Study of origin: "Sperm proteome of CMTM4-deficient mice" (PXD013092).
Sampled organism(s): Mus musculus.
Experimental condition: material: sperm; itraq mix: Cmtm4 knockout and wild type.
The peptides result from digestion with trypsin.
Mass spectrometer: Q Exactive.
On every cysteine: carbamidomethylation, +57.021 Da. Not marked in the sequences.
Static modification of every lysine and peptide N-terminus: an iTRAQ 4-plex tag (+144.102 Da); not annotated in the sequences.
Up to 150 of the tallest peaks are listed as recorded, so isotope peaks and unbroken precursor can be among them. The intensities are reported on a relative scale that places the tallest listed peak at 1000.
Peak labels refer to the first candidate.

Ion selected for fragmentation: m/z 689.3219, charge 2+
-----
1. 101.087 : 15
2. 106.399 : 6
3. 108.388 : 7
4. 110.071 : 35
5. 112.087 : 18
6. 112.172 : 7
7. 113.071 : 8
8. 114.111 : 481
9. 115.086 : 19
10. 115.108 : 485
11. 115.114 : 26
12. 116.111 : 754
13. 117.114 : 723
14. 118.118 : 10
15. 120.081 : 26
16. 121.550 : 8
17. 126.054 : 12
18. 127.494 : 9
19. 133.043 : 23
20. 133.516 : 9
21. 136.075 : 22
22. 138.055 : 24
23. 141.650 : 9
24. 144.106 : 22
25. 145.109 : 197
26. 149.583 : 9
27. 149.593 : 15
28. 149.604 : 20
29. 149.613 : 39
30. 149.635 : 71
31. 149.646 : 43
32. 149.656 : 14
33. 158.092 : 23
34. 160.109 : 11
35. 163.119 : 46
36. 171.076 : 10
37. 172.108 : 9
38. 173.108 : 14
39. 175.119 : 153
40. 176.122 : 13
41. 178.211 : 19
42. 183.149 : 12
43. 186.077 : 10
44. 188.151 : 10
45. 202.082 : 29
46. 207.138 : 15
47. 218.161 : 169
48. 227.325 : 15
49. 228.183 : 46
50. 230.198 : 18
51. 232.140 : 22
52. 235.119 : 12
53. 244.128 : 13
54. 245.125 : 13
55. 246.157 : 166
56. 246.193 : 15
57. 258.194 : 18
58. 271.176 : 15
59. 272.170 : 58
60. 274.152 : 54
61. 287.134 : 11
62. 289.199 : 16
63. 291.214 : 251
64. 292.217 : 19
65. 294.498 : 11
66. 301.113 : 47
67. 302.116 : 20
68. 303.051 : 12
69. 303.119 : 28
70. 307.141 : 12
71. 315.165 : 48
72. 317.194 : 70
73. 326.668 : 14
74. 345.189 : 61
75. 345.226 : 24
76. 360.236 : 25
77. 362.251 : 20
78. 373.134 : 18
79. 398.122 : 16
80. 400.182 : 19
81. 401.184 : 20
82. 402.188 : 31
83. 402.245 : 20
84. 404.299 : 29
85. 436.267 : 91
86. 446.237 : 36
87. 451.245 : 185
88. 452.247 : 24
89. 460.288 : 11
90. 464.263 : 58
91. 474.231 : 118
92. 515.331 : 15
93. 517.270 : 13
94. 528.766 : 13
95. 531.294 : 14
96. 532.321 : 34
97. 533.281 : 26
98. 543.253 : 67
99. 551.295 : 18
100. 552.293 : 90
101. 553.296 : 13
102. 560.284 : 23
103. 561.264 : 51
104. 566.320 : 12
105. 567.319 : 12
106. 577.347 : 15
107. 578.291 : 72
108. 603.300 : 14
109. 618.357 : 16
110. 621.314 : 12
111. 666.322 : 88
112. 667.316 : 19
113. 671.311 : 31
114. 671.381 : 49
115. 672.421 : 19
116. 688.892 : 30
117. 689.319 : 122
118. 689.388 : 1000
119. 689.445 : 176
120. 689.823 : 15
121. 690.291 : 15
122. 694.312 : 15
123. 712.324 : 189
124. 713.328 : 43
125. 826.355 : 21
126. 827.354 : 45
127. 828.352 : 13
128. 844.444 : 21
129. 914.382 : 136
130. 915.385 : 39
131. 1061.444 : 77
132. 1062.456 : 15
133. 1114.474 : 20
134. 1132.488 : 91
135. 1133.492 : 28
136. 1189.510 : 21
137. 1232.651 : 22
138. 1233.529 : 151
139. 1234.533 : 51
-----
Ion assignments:
- 116.111: tag reporter
- 117.114: tag reporter
- 115.108: tag reporter
- 114.111: tag reporter
- 291.214: y1
- 145.109: cleaved tag
- 712.324: y4
- 451.245: y2
- 218.161: a1
- 246.157: b1
- 914.382: y6
- 689.319: parent^2
- 436.267: a3
- 1132.488: y8
- 552.293: y3
- 666.322: b5
- 1061.444: y7
- 317.194: b2
- 464.263: b3
- 827.354: y5
- 713.328: y4 isotope
- 915.385: y6 isotope
- 1133.492: y8 isotope
- 533.281: b4-H2O
- 115.114: tag reporter
- 120.081: imm. F
- 452.247: y2 isotope
- 133.043: imm. C(cam)
- 826.355: b6
- 1114.474: y8-H2O
- 292.217: y1 isotope
- 551.295: b4
- 289.199: a2
- 689.823: parent^2 isotope
- 1062.456: y7 isotope
- 694.312: y4-H2O
- 553.296: y3 isotope
- 828.352: y5 isotope
- 118.118: tag reporter isotope
Best candidate: TAFSDCTCK
Conf.: near certain
Modified residues: only the fixed ones; Calculated monoisotopic mass: 1376.6308 Da; Precursor mass error: -1.1 ppm; Explained intensity: 57%; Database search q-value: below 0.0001; Organism: Mus musculus; Neutral mass: 1376.629 Da; Order taken from the database: none